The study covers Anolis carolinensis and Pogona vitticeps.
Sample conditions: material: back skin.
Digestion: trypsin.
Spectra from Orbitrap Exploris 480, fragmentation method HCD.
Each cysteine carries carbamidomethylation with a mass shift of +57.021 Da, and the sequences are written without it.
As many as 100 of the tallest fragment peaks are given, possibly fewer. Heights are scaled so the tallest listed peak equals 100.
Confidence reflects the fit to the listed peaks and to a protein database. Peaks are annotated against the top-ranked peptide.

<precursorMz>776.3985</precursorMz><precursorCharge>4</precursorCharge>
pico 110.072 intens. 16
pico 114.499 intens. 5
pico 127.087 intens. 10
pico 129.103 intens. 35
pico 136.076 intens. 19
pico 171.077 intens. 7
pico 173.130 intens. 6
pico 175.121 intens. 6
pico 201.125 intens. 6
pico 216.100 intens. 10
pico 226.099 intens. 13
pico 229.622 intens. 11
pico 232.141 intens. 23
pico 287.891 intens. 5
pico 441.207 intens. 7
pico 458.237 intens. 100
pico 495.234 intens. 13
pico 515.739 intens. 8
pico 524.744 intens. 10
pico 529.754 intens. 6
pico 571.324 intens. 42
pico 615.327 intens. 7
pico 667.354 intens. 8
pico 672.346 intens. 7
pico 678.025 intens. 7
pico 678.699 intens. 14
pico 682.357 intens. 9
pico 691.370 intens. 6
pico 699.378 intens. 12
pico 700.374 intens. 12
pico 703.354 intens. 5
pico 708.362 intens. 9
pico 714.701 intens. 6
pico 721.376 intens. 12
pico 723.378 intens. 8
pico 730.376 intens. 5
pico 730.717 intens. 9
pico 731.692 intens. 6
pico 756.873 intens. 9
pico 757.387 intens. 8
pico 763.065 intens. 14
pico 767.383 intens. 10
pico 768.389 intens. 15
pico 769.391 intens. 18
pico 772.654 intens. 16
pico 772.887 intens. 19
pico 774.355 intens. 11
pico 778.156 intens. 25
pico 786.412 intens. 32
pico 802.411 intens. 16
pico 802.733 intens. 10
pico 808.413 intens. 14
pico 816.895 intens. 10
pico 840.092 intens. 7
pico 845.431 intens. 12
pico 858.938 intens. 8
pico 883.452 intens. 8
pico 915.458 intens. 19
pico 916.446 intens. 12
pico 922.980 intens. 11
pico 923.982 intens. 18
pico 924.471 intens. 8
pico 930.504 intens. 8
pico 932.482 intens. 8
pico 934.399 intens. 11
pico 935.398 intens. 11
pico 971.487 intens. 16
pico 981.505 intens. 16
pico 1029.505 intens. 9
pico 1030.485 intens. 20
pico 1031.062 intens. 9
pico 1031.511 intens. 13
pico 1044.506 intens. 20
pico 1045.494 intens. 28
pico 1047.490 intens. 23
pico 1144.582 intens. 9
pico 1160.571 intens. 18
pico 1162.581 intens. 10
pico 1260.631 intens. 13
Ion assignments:
175.12 → y1+ +R
232.14 → y2+ +G
458.24 → y4+ +PE
229.62 → y4++
571.32 → y5+ +L
699.38 → y6+ +Q
786.41 → y7+ +S
915.46 → y8+ +E
1044.51 → y9+ +E
672.35 → y12++ +SLV
615.33 → y16+++
721.38 → y26++++
934.40 → b9+
1047.49 → b10+ +L
1160.57 → b11+ +I
923.98 → b17++
441.21 → y4-NH3+
682.36 → y6-NH3+
768.39 → y7-H2O+
769.39 → y7-NH3+
971.49 → b18-H2O++
173.13 → int(SL-CO)
201.13 → int(SL)
216.10 → int(SQ)
110.07 → imm(H)
136.08 → imm(Y)
935.40 → b9+ 13C
Ranked matches:
1. YGTDHTSATLIVKDEKSLVEESQLPEGR, 0.90
Chemical formula: C133H216N36O49 | Monoisotopic mass: 3101.5517 Da | Mass error: +4.3 ppm | Explained intensity: 46% | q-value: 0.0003 | From protein: Titin (TTN, A0ABM5EUM0) | Taxon: Pogona vitticeps | Order not fixed by the main ion series: Y1-G2, T3-T9, K13-K16, L18-V19, P25-E26